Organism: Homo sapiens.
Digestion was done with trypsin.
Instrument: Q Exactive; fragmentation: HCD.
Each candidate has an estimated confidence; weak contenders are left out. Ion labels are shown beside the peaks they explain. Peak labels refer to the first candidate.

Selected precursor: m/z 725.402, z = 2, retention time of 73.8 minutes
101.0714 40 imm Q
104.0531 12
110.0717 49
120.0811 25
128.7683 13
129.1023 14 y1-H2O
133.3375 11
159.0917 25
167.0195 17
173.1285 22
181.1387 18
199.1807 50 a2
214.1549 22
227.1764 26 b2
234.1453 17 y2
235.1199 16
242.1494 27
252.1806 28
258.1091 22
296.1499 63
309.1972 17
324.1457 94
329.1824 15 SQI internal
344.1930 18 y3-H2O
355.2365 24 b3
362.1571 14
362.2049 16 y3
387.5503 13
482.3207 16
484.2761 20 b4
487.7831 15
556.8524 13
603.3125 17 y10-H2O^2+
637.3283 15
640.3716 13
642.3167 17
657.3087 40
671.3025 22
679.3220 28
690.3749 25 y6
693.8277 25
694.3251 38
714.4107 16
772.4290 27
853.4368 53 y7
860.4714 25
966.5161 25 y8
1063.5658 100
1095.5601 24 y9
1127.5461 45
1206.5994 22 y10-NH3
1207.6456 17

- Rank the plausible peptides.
  IIQEIYSQIQSK (very high)